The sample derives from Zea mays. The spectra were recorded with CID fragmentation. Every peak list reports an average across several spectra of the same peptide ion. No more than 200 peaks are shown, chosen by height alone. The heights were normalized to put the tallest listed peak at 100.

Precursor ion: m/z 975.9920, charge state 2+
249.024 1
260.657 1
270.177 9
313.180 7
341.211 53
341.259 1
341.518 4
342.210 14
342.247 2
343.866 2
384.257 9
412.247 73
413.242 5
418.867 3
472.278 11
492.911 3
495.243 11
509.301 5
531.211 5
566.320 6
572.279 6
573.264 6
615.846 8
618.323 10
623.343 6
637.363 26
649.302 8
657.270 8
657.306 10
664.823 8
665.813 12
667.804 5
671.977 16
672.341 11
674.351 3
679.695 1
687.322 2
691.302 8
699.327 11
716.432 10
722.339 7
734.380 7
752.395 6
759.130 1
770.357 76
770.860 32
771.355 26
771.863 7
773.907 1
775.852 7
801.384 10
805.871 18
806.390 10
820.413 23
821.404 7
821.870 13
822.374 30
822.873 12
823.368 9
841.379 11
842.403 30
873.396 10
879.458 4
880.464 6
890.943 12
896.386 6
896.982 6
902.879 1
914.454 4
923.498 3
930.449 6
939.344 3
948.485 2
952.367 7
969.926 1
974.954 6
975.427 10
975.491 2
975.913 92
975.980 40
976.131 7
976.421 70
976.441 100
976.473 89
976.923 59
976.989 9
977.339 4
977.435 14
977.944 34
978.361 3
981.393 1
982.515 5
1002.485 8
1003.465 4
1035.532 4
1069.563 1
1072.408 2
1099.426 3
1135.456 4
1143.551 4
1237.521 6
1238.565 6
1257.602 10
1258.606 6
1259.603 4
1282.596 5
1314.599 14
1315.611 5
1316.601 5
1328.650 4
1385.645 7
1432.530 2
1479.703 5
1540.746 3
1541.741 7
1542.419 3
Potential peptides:
#1 AVVAAPGAGGGAAAEEEAPVEK 99%
Theoretical neutral mass: 1949.9694 Da; Share of listed intensity explained: 36%; Backbone bonds with an ion: 14 of 21; Order taken from the database: A1-V2, E17-A18, P19-K22
Assignments:
270.177,b3
341.211,b4
342.210,b4 M+1
384.257,a5
412.247,b5
472.278,y4
509.301,b6
566.320,b7
572.279,y11^2
637.363,b8
649.302,y14-NH3^2
672.341,y6
770.357,y17^2
770.860,y17^2 M+1
771.355,y17^2 M+2
771.863,y17^2 M+3
801.384,y7
805.871,y18^2
841.379,y19^2
879.458,b12
890.943,y20^2
930.449,y8
975.980,precursor^2
1143.551,y11
1257.602,y13
1258.606,y13 M+1
1259.603,y13 M+2
1314.599,y14
1315.611,y14 M+1
1316.601,y14 M+2
1385.645,y15
1479.703,b18